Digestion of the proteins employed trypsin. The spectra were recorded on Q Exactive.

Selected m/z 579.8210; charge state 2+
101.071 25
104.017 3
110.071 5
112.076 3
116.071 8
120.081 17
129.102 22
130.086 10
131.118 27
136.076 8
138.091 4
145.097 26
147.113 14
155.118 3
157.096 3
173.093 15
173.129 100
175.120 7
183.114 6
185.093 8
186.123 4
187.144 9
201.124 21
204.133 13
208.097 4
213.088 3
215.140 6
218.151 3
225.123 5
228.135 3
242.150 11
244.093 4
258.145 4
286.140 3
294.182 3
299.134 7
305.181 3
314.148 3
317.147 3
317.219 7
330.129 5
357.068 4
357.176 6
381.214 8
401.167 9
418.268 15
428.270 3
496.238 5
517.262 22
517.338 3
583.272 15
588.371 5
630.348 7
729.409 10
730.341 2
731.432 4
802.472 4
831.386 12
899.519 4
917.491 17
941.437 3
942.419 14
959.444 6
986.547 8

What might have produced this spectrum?
TASGIVLPDSAK, 99%

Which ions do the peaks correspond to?
a2+ at 145.097, y5+ at 517.262, y1-H2O+ at 129.102, y2-NH3+ at 201.124, b2+ at 173.093, y1+ at 147.113, y7+ at 729.409, y1-NH3+ at 130.086, y10+ at 986.547, b4-H2O+ at 299.134, y6+ at 630.348, int(SGI) at 258.145, y9+ at 899.519, b4+ at 317.147, y2+ at 218.151, y3+ at 305.181

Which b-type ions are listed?
b2 and b4.

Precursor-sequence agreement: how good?
The computed m/z is 579.8219; the error is therefore -1.5 ppm.

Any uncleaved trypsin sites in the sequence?
No, none.

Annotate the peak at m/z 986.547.
The peak at m/z 986.547 is y10+: the last 10 residues (SGIVLPDSAK), charge 1+.